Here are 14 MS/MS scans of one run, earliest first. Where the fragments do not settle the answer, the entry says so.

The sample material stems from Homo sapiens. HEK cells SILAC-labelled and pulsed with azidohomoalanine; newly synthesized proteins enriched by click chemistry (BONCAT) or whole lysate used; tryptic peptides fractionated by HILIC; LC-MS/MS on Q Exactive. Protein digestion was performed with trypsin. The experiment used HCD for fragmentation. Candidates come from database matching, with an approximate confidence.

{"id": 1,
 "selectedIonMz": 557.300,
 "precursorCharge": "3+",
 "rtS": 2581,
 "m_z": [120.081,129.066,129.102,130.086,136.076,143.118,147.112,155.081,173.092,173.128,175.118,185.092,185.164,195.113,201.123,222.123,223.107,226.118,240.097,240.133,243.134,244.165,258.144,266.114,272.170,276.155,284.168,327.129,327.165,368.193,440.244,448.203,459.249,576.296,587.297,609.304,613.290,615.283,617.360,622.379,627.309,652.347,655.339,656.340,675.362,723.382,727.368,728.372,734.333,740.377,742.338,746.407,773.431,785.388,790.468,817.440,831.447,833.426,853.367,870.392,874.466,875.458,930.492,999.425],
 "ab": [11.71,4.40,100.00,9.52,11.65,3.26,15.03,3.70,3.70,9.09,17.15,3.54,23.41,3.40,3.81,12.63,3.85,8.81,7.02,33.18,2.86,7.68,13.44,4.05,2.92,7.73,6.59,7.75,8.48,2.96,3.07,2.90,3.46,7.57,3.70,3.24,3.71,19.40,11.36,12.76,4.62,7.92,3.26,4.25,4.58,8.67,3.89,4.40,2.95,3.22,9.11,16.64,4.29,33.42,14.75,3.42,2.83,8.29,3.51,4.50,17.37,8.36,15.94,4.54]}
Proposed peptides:
1. [+43.0058]-EKPQTLPSAVKGDEK (90%)
PTMs: carbamylation on the N-terminus; Molecular formula: C71H120N20O26; Theoretical neutral mass: 1668.8683 Da; Intensity explained: 34%
Marked peaks: 129.102 y1-H2O; 130.086 y1-NH3; 147.112 y1; 258.144 y2-H2O; 276.155 y2; 448.203 y4; 576.296 y5; 609.304 b5-H2O; 627.309 b5; 675.362 y6; 746.407 y7; 833.426 y8; 930.492 y9

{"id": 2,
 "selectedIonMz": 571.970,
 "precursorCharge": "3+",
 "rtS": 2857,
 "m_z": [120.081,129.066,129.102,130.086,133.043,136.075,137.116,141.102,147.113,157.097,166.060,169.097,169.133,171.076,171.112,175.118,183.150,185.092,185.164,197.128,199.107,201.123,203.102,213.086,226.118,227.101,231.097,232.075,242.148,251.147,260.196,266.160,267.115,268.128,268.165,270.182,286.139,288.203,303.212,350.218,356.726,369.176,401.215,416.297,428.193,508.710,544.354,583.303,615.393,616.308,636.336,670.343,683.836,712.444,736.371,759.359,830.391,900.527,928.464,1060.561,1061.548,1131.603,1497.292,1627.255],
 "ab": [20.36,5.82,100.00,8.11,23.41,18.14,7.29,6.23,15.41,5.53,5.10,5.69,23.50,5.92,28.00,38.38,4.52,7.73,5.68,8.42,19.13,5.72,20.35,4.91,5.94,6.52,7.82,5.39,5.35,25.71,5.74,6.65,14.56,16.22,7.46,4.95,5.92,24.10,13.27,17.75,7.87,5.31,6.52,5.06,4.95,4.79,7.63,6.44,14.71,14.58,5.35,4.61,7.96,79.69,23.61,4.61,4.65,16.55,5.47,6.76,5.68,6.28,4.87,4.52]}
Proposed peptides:
1. TPSTPVAC[+57.0215]STPAQLKR (99%)
PTMs: carbamidomethylation on C8; Molecular formula: C72H124N22O24S; Theoretical neutral mass: 1712.8880 Da; Intensity explained: 38%
Marked peaks: 133.043 Imm-C(cam); 171.112 a2; 175.118 y1; 199.107 b2; 268.128 b3-H2O; 268.165 int PVA; 286.139 b3; 303.212 y2; 356.726 y6 2+; 369.176 b4-H2O; 416.297 y3; 428.193 int PVAC[+57.0215]; 544.354 y4; 583.303 b6; 615.393 y5; 636.336 b7-H2O; 712.444 y6; 900.527 y8; 1060.561 y9

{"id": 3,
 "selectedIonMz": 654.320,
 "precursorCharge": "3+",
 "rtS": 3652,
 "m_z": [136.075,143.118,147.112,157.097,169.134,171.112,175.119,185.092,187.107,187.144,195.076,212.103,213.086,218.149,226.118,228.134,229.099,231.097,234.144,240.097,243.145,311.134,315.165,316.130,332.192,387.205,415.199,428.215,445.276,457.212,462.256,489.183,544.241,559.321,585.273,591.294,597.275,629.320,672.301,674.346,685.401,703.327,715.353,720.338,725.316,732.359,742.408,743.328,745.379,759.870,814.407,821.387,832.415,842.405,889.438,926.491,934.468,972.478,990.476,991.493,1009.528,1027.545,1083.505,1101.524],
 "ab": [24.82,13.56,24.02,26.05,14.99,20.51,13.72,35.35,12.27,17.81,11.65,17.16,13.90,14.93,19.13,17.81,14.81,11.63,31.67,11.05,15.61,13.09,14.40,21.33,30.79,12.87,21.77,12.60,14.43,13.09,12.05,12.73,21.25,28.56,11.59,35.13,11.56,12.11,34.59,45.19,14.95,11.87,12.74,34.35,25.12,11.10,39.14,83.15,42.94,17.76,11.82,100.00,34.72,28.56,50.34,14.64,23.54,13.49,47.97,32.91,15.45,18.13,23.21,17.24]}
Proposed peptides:
1. SPMVEQAVQTGSADNLNAK selected as M+1 (90%)
PTMs: none; Molecular formula: C80H134N24O31S; Theoretical neutral mass: 1958.9368 Da; Intensity explained: 44%
Marked peaks: 147.112 y1; 157.097 a2; 185.092 b2; 218.149 y2; 228.134 int VQ; 229.099 int PM; 315.165 y3-NH3; 316.130 b3; 332.192 y3; 387.205 a4; 415.199 b4; 428.215 int VEQA; 445.276 y4; 457.212 int PMVE; 544.241 b5; 559.321 y5; 672.301 b6; 674.346 y6; 745.379 y7; 814.407 y8-H2O; 832.415 y8; 842.405 b8; 889.438 y9; 972.478 y10-H2O; 990.476 y10; 1101.524 y11-NH3
Another precursor seems to contribute: LGINKTDPSTLTEEEVSK, 3+, precursor 654.34. Ions: 171.112 b2; 234.144 y2; 462.256 y4; 591.294 y5; 720.338 y6; 742.408 b7; 821.387 y7; 926.491 b9; 934.468 y8; 1027.545 b10

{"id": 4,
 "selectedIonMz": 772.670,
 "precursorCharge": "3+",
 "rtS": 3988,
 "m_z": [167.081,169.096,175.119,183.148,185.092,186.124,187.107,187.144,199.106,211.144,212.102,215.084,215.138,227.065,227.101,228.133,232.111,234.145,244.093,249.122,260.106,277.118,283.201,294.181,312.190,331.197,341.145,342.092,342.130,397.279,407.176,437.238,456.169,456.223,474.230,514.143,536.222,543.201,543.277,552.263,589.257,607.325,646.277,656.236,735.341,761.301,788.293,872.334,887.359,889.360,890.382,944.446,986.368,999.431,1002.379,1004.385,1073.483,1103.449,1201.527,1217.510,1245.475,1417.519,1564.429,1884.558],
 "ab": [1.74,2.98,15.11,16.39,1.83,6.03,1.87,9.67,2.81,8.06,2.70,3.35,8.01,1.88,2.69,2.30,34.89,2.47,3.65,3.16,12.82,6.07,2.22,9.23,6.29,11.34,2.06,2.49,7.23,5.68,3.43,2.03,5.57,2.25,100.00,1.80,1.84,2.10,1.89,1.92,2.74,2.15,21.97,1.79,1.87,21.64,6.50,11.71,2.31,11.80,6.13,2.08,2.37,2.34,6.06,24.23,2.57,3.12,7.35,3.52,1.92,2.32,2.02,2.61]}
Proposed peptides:
1. LTPLPEDN[+0.9840]SMNVDQDGDPSDR (85%)
2. LTPLPEDNSMN[+0.9840]VDQDGDPSDR (10%)
Positional isomers that this scan does not fully resolve.
PTMs: deamidation on N8; Molecular formula: C93H146N26O41S; Theoretical neutral mass: 2314.9859 Da; Intensity explained: 64%
Marked peaks, assuming the first: 167.081 int PS-H2O; 175.119 y1; 183.148 int PL-CO; 185.092 int PS; 187.144 a2; 199.106 int TP; 211.144 int PL; 215.138 b2; 227.101 int PE; 244.093 int DQ; 294.181 b3-H2O; 312.190 b3; 342.130 int PED; 437.238 int PLPE; 456.223 y4-H2O; 474.230 y4; 552.263 int PLPED; 589.257 y5; 646.277 y6; 761.301 y7; 872.334 y8-NH3; 889.360 y8; 986.368 y9-H2O; 1004.385 y9; 1103.449 y10; 1217.510 y11

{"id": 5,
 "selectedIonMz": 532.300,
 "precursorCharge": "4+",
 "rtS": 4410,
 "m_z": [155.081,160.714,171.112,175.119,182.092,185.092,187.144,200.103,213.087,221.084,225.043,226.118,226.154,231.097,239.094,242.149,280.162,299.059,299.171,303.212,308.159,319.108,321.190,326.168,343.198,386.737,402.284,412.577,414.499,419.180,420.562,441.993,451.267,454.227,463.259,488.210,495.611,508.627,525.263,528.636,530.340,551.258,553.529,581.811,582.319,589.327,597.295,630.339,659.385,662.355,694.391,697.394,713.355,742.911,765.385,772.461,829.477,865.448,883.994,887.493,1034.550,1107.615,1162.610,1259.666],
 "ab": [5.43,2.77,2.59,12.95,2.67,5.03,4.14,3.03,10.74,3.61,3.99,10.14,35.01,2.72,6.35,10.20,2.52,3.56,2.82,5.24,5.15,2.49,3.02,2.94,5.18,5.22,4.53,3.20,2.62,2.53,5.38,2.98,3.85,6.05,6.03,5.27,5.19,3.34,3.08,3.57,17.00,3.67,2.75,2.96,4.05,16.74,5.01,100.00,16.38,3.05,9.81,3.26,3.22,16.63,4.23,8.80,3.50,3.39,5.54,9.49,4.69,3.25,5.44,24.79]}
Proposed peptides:
1. ETLQAVPKPGAFDLEQVKR (90%)
PTMs: none; Molecular formula: C95H156N26O29; Theoretical neutral mass: 2125.1532 Da; Intensity explained: 77%
Marked peaks: 155.081 int PG; 171.112 int AV; 175.119 y1; 200.103 int QA; 213.087 b2-H2O; 226.118 int PGA; 226.154 int PK; 231.097 b2; 242.149 int LQ; 299.171 int QAV; 303.212 y2; 321.190 y5-H2O 2+; 326.168 b3-H2O; 343.198 int TLQ; 386.737 y6 2+; 402.284 y3; 420.562 y11 3+; 451.267 int PKPGA; 454.227 b4-H2O; 463.259 y12 3+; 488.210 int PGAFD; 495.611 y13 3+; 525.263 b5-H2O; 528.636 y14 3+; 530.340 y4; 581.811 y10 2+; 582.319 y10 2+ isotope; 630.339 y11 2+; 659.385 y5; 694.391 y12 2+; 742.911 y13 2+; 772.461 y6; 887.493 y7; 1034.550 y8; 1162.610 y10; 1259.666 y11

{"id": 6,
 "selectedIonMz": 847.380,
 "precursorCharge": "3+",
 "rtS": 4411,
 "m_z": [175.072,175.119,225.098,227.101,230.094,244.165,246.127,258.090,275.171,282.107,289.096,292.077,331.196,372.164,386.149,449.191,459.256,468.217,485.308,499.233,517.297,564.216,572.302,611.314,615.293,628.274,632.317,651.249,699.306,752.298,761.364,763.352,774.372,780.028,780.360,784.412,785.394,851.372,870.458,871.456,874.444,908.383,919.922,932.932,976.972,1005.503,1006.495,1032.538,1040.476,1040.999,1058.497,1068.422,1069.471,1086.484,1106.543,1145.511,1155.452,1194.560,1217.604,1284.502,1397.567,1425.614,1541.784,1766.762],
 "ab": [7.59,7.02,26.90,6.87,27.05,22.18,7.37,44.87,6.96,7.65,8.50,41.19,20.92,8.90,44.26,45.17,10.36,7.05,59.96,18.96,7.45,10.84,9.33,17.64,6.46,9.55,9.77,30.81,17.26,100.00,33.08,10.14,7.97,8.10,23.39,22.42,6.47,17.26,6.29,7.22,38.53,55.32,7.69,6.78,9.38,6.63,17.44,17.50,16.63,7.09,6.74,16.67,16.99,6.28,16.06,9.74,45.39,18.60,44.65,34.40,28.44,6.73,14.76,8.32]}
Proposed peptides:
1. DSPC[+57.0215]QLEALKLESC[+57.0215]GVTSDNC[+57.0215]R selected as M+1 (90%)
PTMs: carbamidomethylation on C4, carbamidomethylation on C14 and carbamidomethylation on C21; Molecular formula: C100H167N31O40S3; Theoretical neutral mass: 2538.1149 Da; Intensity explained: 45%
Marked peaks: 175.072 a2; 175.119 y1; 225.098 y3 2+; 282.107 b3-H2O; 386.149 int PC[+57.0215]Q; 449.191 y3; 499.233 int PC[+57.0215]QL; 564.216 y4; 628.274 int PC[+57.0215]QLE; 651.249 y5; 699.306 y12 2+; 752.298 y6; 763.352 y13 2+; 851.372 y7; 908.383 y8; 919.922 y16 2+; 1040.476 y18 2+; 1068.422 y9; 1155.452 y10; 1284.502 y11; 1397.567 y12

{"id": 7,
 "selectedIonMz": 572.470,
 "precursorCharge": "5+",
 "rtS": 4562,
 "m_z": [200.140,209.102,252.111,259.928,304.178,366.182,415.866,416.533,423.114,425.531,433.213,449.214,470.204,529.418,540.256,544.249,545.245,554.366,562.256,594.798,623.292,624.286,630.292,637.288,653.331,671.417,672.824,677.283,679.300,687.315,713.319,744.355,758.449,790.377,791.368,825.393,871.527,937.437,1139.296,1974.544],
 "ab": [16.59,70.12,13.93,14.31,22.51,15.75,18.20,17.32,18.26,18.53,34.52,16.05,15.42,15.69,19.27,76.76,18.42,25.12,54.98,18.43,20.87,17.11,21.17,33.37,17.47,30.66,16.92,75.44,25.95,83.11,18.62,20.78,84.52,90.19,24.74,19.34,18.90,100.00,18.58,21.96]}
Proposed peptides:
1. HALMSLHHC[+57.0215]WVLNAGGHFIDENGSR (90%)
PTMs: carbamidomethylation on C9; Molecular formula: C124H184N40O35S2; Theoretical neutral mass: 2857.3289 Da; Intensity explained: 58%
Marked peaks: 209.102 b2; 252.111 int GGH; 304.178 b3-H2O; 433.213 y4; 540.256 b5; 544.249 b9 2+; 562.256 y5; 630.292 y12 2+; 637.288 b10 2+; 653.331 b6; 677.283 y6; 687.315 y13 2+; 790.377 y7; 791.368 b13-H2O 2+; 937.437 y8

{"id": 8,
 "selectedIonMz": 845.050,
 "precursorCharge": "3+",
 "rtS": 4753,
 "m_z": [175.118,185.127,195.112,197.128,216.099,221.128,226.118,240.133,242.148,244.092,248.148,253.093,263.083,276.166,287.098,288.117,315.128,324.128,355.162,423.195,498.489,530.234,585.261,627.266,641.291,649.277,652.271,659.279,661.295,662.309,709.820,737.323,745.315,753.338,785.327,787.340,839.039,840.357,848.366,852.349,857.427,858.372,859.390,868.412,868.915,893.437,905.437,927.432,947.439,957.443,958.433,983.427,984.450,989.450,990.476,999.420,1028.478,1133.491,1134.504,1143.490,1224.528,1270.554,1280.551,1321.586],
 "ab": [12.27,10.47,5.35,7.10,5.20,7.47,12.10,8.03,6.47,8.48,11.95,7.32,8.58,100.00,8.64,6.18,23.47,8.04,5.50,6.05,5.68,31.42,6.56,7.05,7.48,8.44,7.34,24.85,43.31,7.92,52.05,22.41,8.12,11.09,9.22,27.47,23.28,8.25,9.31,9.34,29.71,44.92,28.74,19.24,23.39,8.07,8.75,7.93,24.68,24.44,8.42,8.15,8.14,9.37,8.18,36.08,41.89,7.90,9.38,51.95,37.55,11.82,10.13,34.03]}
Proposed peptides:
1. FTEGNITYTSPPPQFDSC[+57.0215]VDTR selected as M+1 (90%)
PTMs: carbamidomethylation on C18; Molecular formula: C110H162N28O39S; Theoretical neutral mass: 2531.1275 Da; Intensity explained: 37%
Marked peaks: 175.118 y1; 221.128 a2; 276.166 y2; 288.117 int TEG; 585.261 int PPQFD; 661.295 y11 2+; 662.309 b6; 709.820 y12 2+; 737.323 y6; 753.338 y13 2+; 839.039 prec-NH3 3+; 852.349 y7; 999.420 y8; 1224.528 y10; 1321.586 y11

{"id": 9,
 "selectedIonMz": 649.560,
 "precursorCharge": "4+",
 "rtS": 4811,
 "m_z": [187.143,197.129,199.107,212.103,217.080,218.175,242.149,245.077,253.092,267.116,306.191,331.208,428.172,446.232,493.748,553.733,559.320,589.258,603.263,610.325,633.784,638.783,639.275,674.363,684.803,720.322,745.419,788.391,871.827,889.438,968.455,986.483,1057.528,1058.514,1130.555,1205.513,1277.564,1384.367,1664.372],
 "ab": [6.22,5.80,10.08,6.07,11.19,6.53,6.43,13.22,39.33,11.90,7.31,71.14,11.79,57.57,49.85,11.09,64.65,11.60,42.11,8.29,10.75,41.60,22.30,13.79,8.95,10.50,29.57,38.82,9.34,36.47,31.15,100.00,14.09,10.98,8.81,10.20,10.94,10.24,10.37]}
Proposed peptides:
1. DHYKDFGGDVAAYVAPTNDLN[+0.9840]GVR (90%)
PTMs: deamidation on N21; Molecular formula: C114H167N31O39; Theoretical neutral mass: 2594.2037 Da; Intensity explained: 67%
Marked peaks: 199.107 int PT; 242.149 int VAA; 253.092 b2; 331.208 y3; 446.232 y4; 493.748 y9 2+; 559.320 y5; 603.263 b11 2+; 638.783 b12 2+; 720.322 b13 2+; 788.391 y7; 889.438 y8; 986.483 y9; 1057.528 y10; 1205.513 b11

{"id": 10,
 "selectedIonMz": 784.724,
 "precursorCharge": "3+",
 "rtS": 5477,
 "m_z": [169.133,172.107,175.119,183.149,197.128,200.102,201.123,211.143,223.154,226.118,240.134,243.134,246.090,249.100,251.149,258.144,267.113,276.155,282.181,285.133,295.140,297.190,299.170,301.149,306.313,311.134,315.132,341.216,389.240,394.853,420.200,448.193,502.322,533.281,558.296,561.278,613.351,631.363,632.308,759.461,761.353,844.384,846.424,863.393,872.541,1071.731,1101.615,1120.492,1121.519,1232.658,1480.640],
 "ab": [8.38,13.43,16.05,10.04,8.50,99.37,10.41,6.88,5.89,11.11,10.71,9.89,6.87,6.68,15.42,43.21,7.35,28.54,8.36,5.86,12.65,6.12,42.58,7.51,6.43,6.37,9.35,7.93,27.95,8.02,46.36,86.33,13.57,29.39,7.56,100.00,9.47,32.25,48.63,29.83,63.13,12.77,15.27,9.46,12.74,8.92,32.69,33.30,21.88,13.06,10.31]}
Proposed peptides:
1. [-17.0265]-QAQHLAETGSNMNDLKELLEK (99%)
PTMs: cyclisation to pyroglutamate on the N-terminus; Molecular formula: C99H162N28O36S; Theoretical neutral mass: 2351.1427 Da; Intensity explained: 74%
Marked peaks: 172.107 int AQ-CO; 200.102 int AQ; 223.154 int HL-CO; 243.134 int EL; 246.090 int NM; 251.149 int HL; 258.144 y2-H2O; 276.155 y2; 311.134 b3; 389.240 y3; 420.200 a4; 448.193 b4; 502.322 y4; 533.281 a5; 561.278 b5; 613.351 y5-H2O; 631.363 y5; 632.308 b6; 759.461 y6; 761.353 b7; 844.384 b8-H2O; 872.541 y7; 1101.615 y9; 1120.492 b11; 1232.658 y10

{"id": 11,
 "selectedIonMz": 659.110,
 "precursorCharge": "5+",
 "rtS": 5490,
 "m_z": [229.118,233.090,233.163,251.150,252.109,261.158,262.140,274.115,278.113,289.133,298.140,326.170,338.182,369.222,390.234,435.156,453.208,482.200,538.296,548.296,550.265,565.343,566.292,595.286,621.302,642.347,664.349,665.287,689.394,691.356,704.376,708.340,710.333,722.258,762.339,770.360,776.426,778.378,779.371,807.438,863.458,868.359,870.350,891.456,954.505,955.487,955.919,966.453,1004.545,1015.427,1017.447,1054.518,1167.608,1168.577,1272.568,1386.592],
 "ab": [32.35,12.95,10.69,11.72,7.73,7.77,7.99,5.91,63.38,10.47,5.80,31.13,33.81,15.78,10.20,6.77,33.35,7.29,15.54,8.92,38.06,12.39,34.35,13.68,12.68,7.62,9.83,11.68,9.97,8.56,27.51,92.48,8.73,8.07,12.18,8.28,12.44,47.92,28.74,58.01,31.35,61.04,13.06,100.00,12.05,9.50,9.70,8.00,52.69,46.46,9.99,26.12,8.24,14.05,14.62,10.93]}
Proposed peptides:
1. LDSLHPDLIYN[+0.9840]VSWNHNGSLFC[+57.0215]SAC[+57.0215]KDK (90%)
2. LDSLHPDLIYNVSWN[+0.9840]HNGSLFC[+57.0215]SAC[+57.0215]KDK (5%)
Positional isomers that this scan does not fully resolve.
PTMs: deamidation on N11, carbamidomethylation on C22 and carbamidomethylation on C25; Molecular formula: C144H215N39O46S2; Theoretical neutral mass: 3290.5125 Da; Intensity explained: 65%
Marked peaks, assuming the first: 229.118 b2; 233.163 int LF-CO; 251.150 int LH; 252.109 int NH; 261.158 int LF; 262.140 y2; 289.133 int C[+57.0215]K; 298.140 b3-H2O; 326.170 int PDL; 338.182 int SLH; 390.234 y3; 453.208 int DSLH; 538.296 a5; 550.265 y4; 566.292 b5; 621.302 y5; 691.356 b12 2+; 708.340 y6; 762.339 y13 2+; 778.378 b7; 863.458 a8; 868.359 y7; 891.456 b8; 955.919 y16 2+; 1004.545 b9; 1015.427 y8; 1167.608 b10; 1272.568 y11; 1386.592 y12

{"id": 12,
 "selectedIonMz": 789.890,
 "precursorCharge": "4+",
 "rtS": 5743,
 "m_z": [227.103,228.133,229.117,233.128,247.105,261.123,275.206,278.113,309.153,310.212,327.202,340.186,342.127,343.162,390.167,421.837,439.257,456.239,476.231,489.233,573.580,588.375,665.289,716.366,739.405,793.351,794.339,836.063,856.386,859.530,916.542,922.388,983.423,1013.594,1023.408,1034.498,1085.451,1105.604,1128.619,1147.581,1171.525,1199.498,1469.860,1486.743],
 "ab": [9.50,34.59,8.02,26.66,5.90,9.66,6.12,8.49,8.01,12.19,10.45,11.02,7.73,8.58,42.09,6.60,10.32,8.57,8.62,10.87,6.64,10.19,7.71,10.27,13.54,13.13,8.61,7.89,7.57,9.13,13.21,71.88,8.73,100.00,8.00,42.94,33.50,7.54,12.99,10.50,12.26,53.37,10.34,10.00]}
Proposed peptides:
1. TDREYQEYNPYEVLN[+0.9840]LDPGATVAEIKK (80%)
2. TDREYQEYNPYEVLNLDPGATVAEIKK selected as M+1 (5%)
Either deamidation, or the instrument picked a heavier isotope.
Marked peaks, assuming the first: 229.117 int EV; 233.128 int PY-CO; 261.123 int PY; 275.206 y2; 278.113 int YN; 390.167 int PYE; 489.233 int PYEV; 588.375 y5; 665.289 b5; 793.351 b6; 859.530 y8; 916.542 y9; 922.388 b7; 1013.594 y10; 1085.451 b8; 1128.619 y11; 1199.498 b9

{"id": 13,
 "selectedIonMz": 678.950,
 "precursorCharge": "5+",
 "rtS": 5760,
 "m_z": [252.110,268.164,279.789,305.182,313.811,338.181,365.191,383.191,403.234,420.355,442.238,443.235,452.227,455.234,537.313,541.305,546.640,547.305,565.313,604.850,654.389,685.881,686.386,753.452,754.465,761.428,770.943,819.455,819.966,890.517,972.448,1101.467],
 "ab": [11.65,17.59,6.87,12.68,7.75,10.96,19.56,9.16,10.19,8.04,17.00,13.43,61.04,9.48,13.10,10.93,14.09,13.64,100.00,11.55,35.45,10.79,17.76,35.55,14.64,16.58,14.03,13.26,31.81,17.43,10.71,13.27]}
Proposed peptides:
1. TVHNIPVTSNKDDDESPGLYGFLHVIVHSAK selected as M+1 (90%)
PTMs: none; Molecular formula: C151H233N41O48; Theoretical neutral mass: 3388.7052 Da; Intensity explained: 78%
Marked peaks: 252.110 int HN; 268.164 int PGL; 305.182 y3; 338.181 b3; 365.191 int HNI; 403.234 y11 3+; 442.238 y4; 452.227 b4; 537.313 a5; 541.305 y5; 546.640 y15 3+; 547.305 b5-H2O; 565.313 b5; 654.389 y6; 685.881 y12 2+; 686.386 y12 2+ isotope; 753.452 y7; 761.428 b7; 770.943 y14 2+; 819.455 y15 2+; 890.517 y8

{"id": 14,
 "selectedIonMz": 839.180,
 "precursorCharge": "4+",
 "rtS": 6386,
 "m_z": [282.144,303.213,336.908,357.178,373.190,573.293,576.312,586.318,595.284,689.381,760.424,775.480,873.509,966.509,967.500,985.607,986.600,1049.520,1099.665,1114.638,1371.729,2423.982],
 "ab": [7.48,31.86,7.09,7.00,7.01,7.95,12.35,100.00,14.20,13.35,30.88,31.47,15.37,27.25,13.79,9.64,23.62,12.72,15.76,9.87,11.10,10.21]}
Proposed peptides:
1. KSEAAVPPWVDTNDEETIQQQILALSADKR selected as M+1 (75%)
2. KSEAAVPPWVDTN[+0.9840]DEETIQQQILALSADKR (5%)
3. something unlisted (20%)
Marked peaks, assuming the first: 303.213 y2; 576.312 y5; 586.318 b6; 595.284 int PPWVD; 689.381 y6; 760.424 y7; 873.509 y8; 966.509 b9; 986.600 y9; 1114.638 y10